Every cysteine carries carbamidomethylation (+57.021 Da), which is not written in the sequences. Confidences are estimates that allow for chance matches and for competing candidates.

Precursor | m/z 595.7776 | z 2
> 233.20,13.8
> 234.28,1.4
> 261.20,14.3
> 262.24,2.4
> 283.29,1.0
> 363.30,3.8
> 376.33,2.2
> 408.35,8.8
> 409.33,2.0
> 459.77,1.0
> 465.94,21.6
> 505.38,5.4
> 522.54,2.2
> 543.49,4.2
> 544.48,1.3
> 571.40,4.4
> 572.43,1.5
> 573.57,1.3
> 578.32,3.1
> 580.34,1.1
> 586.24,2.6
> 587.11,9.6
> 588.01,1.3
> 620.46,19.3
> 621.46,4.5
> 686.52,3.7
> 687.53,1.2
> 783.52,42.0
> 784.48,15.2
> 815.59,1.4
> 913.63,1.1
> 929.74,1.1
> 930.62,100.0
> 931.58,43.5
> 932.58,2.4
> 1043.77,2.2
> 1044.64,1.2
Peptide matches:
- FLFYDENSR: confident, 99%
Modifications: none; Elemental formula: C55H75N13O17; Monoisotopic mass: 1189.5404 Da; Precursor mass error: +0.2 ppm; Matched intensity: 93%; Source protein: Tyrosinase copper-binding domain-containing protein (SELMODRAFT_164684, D8QTP9); Protein positions: 399-407; Organism: Selaginella moellendorffii; Measured neutral mass: 1189.541 Da
Fragment annotation: 930.62 y(7), 931.58 y(7) isotope, 783.52 y(6), 465.94 y(7)^2+, 620.46 y(5), 784.48 y(6) isotope, 261.20 b(2), 233.20 a(2), 587.11 prec-H2O^2+, 408.35 b(3), 505.38 y(4), 621.46 y(5) isotope, 571.40 b(4), 543.49 a(4), 686.52 b(5), 376.33 y(3), 522.54 y(8)^2+, 1043.77 y(8), 409.33 b(3) isotope, 572.43 b(4) isotope, 815.59 b(6), 1044.64 y(8) isotope, 687.53 b(5) isotope

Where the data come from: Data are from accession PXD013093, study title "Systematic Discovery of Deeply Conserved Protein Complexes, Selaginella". The sample was obtained from Selaginella moellendorffii. The protein sample was treated with trypsin for digestion. MS instrument: Orbitrap Fusion Lumos. The fragment scans are low resolution (about ±0.5 m/z).